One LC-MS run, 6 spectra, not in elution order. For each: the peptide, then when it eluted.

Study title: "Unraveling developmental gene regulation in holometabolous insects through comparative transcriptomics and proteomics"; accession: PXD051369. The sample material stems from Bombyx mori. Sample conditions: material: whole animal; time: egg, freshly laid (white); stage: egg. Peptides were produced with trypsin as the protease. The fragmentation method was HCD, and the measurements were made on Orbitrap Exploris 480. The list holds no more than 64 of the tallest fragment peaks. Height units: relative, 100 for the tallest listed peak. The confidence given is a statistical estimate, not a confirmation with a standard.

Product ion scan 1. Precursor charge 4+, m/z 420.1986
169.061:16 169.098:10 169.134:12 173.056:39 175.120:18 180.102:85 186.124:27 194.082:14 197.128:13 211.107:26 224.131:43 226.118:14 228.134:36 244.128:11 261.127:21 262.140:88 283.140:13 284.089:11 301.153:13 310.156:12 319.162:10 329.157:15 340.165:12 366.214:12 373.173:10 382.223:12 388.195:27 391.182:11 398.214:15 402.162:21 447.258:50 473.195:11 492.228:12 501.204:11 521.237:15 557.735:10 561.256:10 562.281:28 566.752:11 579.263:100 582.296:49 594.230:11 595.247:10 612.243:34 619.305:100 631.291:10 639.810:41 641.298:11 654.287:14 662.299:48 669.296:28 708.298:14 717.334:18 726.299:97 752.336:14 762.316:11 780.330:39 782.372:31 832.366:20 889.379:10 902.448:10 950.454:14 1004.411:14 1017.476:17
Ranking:
1. VQGDDGRPAYGDGKDK, 0.90
Ions assigned:
169.061 16 none
169.098 10 none
169.134 12 none
173.056 39 none
175.120 18 none
180.102 85 none
186.124 27 none
194.082 14 none
197.128 13 none
211.107 26 b2-NH3
224.131 43 y4²⁺
226.118 14 none
228.134 36 b2
244.128 11 y2-H2O
261.127 21 none
262.140 88 y2
283.140 13 none
284.089 11 none
301.153 13 y6-H2O²⁺
310.156 12 y6²⁺
319.162 10 none
329.157 15 int. DGR
340.165 12 none
366.214 12 none
373.173 10 none
382.223 12 none
388.195 27 none
391.182 11 none
398.214 15 none
402.162 21 none
447.258 50 y4
473.195 11 none
492.228 12 none
501.204 11 none
521.237 15 b10-H2O²⁺
557.735 10 none
561.256 10 none
562.281 28 y5
566.752 11 none
579.263 100 none
582.296 49 y11²⁺
594.230 11 none
595.247 10 none
612.243 34 none
619.305 100 y6
631.291 10 y12-NH3²⁺
639.810 41 y12²⁺
641.298 11 none
654.287 14 none
662.299 48 none
669.296 28 none
708.298 14 none
717.334 18 none
726.299 97 none
752.336 14 none
762.316 11 none
780.330 39 none
782.372 31 y7
832.366 20 none
889.379 10 none
902.448 10 none
950.454 14 y9
1004.411 14 none
1017.476 17 none
tR = 20.5 min

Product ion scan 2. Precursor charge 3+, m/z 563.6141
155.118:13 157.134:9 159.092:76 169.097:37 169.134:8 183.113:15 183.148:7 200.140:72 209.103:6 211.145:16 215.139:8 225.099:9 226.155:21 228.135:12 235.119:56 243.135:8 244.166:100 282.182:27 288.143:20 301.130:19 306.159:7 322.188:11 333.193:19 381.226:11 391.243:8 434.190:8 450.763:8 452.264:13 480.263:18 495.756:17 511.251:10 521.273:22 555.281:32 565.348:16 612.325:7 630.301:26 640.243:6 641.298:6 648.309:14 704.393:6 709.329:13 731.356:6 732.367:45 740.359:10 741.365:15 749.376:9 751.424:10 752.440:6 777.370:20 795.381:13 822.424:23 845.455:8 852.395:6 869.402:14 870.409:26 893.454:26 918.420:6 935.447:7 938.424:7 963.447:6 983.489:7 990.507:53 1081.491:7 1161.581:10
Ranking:
1. NLYHSHDAWLAHPK, 0.99
Ions assigned:
155.118 13 none
157.134 9 none
159.092 76 imm(W)
169.097 37 none
169.134 8 none
183.113 15 none
183.148 7 none
200.140 72 a2
209.103 6 none
211.145 16 none
215.139 8 none
225.099 9 none
226.155 21 y2-H2O
228.135 12 b2
235.119 56 none
243.135 8 none
244.166 100 y2
282.182 27 none
288.143 20 none
301.130 19 none
306.159 7 int. AHP
322.188 11 int. LAH
333.193 19 none
381.226 11 y3
391.243 8 none
434.190 8 b7²⁺
450.763 8 none
452.264 13 y4
480.263 18 none
495.756 17 none
511.251 10 none
521.273 22 none
555.281 32 none
565.348 16 y5
612.325 7 none
630.301 26 none
640.243 6 none
641.298 6 none
648.309 14 none
704.393 6 none
709.329 13 none
731.356 6 y12²⁺
732.367 45 none
740.359 10 none
741.365 15 none
749.376 9 none
751.424 10 y6
752.440 6 none
777.370 20 none
795.381 13 none
822.424 23 none
845.455 8 none
852.395 6 none
869.402 14 none
870.409 26 none
893.454 26 none
918.420 6 none
935.447 7 none
938.424 7 b8
963.447 6 none
983.489 7 none
990.507 53 none
1081.491 7 none
1161.581 10 y10
tR = 66.5 min

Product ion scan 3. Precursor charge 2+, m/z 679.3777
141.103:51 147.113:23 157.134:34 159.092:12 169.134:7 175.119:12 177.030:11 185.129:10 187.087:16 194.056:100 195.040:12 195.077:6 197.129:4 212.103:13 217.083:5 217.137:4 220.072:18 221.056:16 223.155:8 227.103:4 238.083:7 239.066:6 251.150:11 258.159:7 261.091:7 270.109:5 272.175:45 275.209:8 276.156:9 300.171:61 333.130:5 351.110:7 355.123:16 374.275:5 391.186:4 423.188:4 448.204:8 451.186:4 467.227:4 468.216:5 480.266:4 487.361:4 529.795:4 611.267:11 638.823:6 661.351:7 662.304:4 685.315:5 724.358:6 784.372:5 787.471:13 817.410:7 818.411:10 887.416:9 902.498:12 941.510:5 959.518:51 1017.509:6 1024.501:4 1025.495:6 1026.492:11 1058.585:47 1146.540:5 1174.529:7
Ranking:
1. LWVGN[Deamidated]GQDIVKK, 0.99
Ions assigned:
141.103 51 none
147.113 23 y1
157.134 34 none
159.092 12 imm(W)
169.134 7 none
175.119 12 none
177.030 11 none
185.129 10 none
187.087 16 none
194.056 100 none
195.040 12 none
195.077 6 none
197.129 4 none
212.103 13 none
217.083 5 none
217.137 4 none
220.072 18 none
221.056 16 none
223.155 8 none
227.103 4 none
238.083 7 none
239.066 6 none
251.150 11 none
258.159 7 none
261.091 7 none
270.109 5 none
272.175 45 a2
275.209 8 y2
276.156 9 none
300.171 61 b2
333.130 5 none
351.110 7 none
355.123 16 none
374.275 5 y3
391.186 4 none
423.188 4 none
448.204 8 none
451.186 4 none
467.227 4 none
468.216 5 none
480.266 4 y9²⁺
487.361 4 y4
529.795 4 y10²⁺
611.267 11 none
638.823 6 none
661.351 7 none
662.304 4 none
685.315 5 none
724.358 6 none
784.372 5 none
787.471 13 y7
817.410 7 none
818.411 10 none
887.416 9 none
902.498 12 y8
941.510 5 y9-H2O
959.518 51 y9
1017.509 6 none
1024.501 4 none
1025.495 6 none
1026.492 11 none
1058.585 47 y10
1146.540 5 none
1174.529 7 none
tR = 67.5 min

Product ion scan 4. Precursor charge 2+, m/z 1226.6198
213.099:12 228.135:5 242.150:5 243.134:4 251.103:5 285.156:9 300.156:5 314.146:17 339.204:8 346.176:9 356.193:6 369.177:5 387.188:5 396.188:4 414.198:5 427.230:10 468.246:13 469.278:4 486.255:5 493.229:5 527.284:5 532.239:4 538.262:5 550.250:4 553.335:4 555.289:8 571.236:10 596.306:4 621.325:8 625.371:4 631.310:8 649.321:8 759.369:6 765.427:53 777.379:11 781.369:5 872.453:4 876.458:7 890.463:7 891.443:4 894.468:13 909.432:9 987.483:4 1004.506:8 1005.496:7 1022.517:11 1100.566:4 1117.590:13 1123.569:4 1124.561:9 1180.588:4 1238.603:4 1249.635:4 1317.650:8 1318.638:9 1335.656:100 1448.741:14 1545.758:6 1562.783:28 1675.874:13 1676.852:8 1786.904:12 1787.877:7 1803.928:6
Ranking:
1. YSLEGVQINLPNTEEPLQITGH, 0.99
Ions assigned:
213.099 12 y2
228.135 5 int. VQ
242.150 5 int. QI
243.134 4 int. LE
251.103 5 b2
285.156 9 int. GVQ
300.156 5 int. LEG
314.146 17 y3
339.204 8 int. PLQ
346.176 9 b3-H2O
356.193 6 int. QIN
369.177 5 none
387.188 5 int. SLEG
396.188 4 none
414.198 5 int. EGVQ
427.230 10 y4
468.246 13 int. EPLQ
469.278 4 int. QINL
486.255 5 none
493.229 5 b4
527.284 5 none
532.239 4 b5-H2O
538.262 5 y5-NH3
550.250 4 b5
553.335 4 int. PLQIT
555.289 8 y5
571.236 10 int. PNTEE
596.306 4 none
621.325 8 a6
625.371 4 none
631.310 8 b6-H2O
649.321 8 b6
759.369 6 b7-H2O
765.427 53 y7
777.379 11 b7
781.369 5 none
872.453 4 b8-H2O
876.458 7 y8-H2O
890.463 7 b8
891.443 4 none
894.468 13 y8
909.432 9 none
987.483 4 b9-NH3
1004.506 8 b9
1005.496 7 y9-H2O
1022.517 11 none
1100.566 4 b10-NH3
1117.590 13 b10
1123.569 4 none
1124.561 9 y10
1180.588 4 none
1238.603 4 y11
1249.635 4 none
1317.650 8 y12-H2O
1318.638 9 y12-NH3
1335.656 100 y12
1448.741 14 y13
1545.758 6 y14-NH3
1562.783 28 y14
1675.874 13 y15
1676.852 8 none
1786.904 12 y16-NH3
1787.877 7 none
1803.928 6 y16
tR = 108.9 min

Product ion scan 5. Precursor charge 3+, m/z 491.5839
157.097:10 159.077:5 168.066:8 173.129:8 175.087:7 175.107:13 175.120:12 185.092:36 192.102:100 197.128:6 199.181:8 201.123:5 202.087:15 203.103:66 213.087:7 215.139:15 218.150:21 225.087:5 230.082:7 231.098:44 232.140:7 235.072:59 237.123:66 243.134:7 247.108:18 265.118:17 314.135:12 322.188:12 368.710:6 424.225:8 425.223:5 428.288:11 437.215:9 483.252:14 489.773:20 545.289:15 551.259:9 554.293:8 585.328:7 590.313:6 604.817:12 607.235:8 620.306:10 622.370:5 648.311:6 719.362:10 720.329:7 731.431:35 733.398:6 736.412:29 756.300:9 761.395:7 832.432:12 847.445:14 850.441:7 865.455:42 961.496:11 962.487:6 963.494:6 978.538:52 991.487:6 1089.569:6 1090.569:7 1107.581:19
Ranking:
1. YTTELENH[Carbamidomethyl]PLAK, 0.90
Ions assigned:
157.097 10 none
159.077 5 none
168.066 8 none
173.129 8 none
175.087 7 none
175.107 13 none
175.120 12 none
185.092 36 none
192.102 100 none
197.128 6 none
199.181 8 none
201.123 5 y2-NH3
202.087 15 none
203.103 66 none
213.087 7 none
215.139 15 none
218.150 21 y2
225.087 5 none
230.082 7 none
231.098 44 none
232.140 7 none
235.072 59 none
237.123 66 a2
243.134 7 none
247.108 18 b2-H2O
265.118 17 b2
314.135 12 none
322.188 12 none
368.710 6 y6²⁺
424.225 8 y7-H2O²⁺
425.223 5 none
428.288 11 y4
437.215 9 none
483.252 14 none
489.773 20 y8²⁺
545.289 15 y9-H2O²⁺
551.259 9 int. LENH[Carbamidomethyl]
554.293 8 y9²⁺
585.328 7 none
590.313 6 none
604.817 12 y10²⁺
607.235 8 none
620.306 10 none
622.370 5 y5
648.311 6 none
719.362 10 none
720.329 7 none
731.431 35 none
733.398 6 none
736.412 29 y6
756.300 9 none
761.395 7 none
832.432 12 none
847.445 14 y7-H2O
850.441 7 none
865.455 42 y7
961.496 11 none
962.487 6 none
963.494 6 none
978.538 52 y8
991.487 6 none
1089.569 6 y9-H2O
1090.569 7 y9-H2O M+1
1107.581 19 y9
tR = 45.1 min

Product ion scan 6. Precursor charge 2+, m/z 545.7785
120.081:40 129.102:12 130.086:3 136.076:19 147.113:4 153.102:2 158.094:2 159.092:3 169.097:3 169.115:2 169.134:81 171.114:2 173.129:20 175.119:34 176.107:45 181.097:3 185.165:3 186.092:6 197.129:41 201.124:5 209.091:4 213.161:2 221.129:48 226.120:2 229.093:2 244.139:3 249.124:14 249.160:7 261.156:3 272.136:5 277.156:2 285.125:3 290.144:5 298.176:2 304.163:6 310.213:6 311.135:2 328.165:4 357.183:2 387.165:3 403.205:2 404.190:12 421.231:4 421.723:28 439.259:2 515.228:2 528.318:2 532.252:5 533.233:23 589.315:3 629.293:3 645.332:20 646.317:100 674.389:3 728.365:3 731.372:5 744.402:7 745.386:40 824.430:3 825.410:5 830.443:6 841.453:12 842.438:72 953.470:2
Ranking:
1. FTPVLENN[Deamidated]R, 0.85
2. FTPVLEN[Deamidated]NR, 0.15
Ions assigned (top candidate):
120.081 40 imm(F)
129.102 12 none
130.086 3 none
136.076 19 none
147.113 4 none
153.102 2 none
158.094 2 y1-NH3
159.092 3 none
169.097 3 none
169.115 2 none
169.134 81 int. PV-CO
171.114 2 none
173.129 20 none
175.119 34 y1
176.107 45 none
181.097 3 none
185.165 3 int. VL-CO
186.092 6 none
197.129 41 int. PV
201.124 5 none
209.091 4 none
213.161 2 int. VL
221.129 48 a2
226.120 2 none
229.093 2 none
244.139 3 none
249.124 14 b2
249.160 7 none
261.156 3 none
272.136 5 y2-H2O
277.156 2 none
285.125 3 none
290.144 5 y2
298.176 2 int. TPV
304.163 6 none
310.213 6 int. PVL
311.135 2 none
328.165 4 b3-H2O
357.183 2 none
387.165 3 y3-NH3
403.205 2 none
404.190 12 y3
421.231 4 none
421.723 28 y7²⁺
439.259 2 int. PVLE
515.228 2 none
528.318 2 none
532.252 5 none
533.233 23 y4
589.315 3 none
629.293 3 y5-NH3
645.332 20 none
646.317 100 y5
674.389 3 none
728.365 3 y6-NH3
731.372 5 none
744.402 7 none
745.386 40 y6
824.430 3 y7-H2O
825.410 5 y7-NH3
830.443 6 none
841.453 12 none
842.438 72 y7
953.470 2 none
tR = 60.0 min